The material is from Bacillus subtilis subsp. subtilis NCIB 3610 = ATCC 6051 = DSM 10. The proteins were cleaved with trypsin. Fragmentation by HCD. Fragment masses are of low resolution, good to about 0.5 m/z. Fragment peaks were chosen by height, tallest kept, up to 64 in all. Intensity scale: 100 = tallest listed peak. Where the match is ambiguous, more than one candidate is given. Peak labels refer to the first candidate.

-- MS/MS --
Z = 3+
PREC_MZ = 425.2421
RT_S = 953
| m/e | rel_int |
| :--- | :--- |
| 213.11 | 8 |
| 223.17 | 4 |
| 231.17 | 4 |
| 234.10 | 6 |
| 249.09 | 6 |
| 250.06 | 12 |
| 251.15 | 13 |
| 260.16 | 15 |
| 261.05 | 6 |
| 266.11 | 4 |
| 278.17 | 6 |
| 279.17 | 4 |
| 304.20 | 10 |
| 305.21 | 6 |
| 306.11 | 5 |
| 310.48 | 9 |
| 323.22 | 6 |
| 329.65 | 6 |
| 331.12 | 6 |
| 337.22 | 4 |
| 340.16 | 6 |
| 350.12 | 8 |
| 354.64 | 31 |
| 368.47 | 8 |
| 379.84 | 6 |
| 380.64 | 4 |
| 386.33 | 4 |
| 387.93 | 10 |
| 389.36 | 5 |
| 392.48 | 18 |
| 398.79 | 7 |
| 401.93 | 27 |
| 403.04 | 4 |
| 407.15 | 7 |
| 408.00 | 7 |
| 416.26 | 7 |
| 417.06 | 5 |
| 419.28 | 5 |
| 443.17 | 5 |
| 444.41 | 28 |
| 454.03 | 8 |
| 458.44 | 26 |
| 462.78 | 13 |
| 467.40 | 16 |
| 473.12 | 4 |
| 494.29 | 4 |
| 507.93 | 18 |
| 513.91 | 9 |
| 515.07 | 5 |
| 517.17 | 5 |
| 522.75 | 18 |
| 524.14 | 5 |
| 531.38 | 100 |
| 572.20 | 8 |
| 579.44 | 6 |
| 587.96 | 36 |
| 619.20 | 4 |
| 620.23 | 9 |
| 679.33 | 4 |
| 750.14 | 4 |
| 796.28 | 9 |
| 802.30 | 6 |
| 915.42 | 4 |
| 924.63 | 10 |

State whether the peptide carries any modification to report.
No.

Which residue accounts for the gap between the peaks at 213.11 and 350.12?
A residue mass of 137.06, that of histidine (H), matches the observed gap of 137.01.

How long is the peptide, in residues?
It has 10 residues.

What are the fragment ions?
213.11: b2, 260.16: y2, 350.12: b3, 354.64: y8(3+), 392.48: y9(3+), 398.79: y6(2+), 443.17: b7(2+), 462.78: y7(2+), 507.93: b8(2+), 531.38: y8(2+), 587.96: y9(2+), 796.28: y6, 924.63: y7

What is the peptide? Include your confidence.
VLHQNRHELK
Chance of being right: 0.99

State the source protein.
Putative amidohydrolase YhaA (yhaA, O07598), residues 123 to 132.

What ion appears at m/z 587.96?
It is y9(2+) at m/z 587.96: the last 9 residues (LHQNRHELK), charge 2+.

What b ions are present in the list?
b2, b3, b7 and b8.

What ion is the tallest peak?
m/z 531.38, ion y8(2+), the last 8 residues (HQNRHELK), charge 2+.